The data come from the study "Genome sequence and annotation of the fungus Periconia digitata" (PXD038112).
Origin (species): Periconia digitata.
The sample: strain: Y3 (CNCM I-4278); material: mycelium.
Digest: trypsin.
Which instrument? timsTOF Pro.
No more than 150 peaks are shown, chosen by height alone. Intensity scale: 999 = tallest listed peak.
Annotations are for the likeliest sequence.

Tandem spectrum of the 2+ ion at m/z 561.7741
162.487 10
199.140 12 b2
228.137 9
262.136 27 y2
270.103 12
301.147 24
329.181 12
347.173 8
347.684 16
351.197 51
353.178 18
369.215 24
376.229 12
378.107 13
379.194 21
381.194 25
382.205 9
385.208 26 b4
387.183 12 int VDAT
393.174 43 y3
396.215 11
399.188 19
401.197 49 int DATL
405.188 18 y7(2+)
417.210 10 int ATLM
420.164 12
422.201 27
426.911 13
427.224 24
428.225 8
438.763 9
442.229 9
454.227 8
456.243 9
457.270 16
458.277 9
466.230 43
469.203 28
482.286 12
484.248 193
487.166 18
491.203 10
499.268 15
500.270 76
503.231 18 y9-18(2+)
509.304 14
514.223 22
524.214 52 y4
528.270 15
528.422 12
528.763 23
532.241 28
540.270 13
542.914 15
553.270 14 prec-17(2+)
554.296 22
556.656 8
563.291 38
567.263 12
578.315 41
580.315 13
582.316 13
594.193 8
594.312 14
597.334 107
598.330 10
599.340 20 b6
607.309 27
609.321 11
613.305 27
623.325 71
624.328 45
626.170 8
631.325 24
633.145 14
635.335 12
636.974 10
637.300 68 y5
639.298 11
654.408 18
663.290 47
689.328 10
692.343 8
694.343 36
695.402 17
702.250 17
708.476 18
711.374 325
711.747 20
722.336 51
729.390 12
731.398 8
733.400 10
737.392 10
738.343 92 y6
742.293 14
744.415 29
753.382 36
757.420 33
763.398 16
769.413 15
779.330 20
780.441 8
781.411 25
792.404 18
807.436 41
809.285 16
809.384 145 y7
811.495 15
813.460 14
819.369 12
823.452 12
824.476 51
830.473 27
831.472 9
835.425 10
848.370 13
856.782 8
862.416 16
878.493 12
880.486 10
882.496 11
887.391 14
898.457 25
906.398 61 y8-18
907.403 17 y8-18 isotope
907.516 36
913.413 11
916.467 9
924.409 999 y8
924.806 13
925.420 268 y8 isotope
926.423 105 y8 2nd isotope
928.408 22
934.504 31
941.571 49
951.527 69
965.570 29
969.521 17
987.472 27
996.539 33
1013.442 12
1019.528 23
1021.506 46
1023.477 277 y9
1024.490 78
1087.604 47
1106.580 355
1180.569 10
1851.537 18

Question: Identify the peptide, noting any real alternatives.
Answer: VVDATLMMDK
Chance of being right: 99%

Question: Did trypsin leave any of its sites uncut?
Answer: Missed cleavages: none.

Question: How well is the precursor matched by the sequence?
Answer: Taking 561.7803 as the calculated m/z, the error equals -11.1 ppm.